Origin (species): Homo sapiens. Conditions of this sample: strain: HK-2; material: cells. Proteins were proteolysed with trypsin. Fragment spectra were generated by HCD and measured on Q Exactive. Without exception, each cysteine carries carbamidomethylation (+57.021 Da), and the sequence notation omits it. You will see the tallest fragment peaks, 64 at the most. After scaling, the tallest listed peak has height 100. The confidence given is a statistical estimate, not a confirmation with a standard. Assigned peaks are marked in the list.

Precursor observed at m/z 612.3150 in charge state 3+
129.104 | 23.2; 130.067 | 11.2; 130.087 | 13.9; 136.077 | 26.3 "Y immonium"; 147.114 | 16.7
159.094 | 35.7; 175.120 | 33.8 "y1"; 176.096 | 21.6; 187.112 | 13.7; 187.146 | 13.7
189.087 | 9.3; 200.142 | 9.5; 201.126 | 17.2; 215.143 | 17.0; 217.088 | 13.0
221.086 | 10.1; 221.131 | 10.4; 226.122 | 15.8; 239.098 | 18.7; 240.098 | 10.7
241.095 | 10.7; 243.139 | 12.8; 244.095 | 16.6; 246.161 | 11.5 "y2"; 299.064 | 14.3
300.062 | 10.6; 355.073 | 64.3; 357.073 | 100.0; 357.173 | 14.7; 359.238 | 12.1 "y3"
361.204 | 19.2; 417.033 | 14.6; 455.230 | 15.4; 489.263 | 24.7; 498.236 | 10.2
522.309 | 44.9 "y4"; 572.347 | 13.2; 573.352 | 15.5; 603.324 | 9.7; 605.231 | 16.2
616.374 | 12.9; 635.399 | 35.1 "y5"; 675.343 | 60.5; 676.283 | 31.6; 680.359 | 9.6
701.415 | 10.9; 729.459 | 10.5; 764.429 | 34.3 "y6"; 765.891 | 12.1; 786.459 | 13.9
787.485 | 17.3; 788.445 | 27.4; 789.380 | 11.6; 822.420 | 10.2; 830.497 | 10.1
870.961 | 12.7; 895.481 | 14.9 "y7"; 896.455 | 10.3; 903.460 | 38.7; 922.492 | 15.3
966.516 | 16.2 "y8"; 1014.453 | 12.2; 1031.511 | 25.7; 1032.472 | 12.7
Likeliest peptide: GDPQTQLEAMELYLAR
ID confidence: firm, 99%
Chemical formula: C79H127N21O27S; Mass error: +16.4 ppm; Bond coverage: 8 of 15; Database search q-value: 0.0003; Measured neutral mass: 1833.923 Da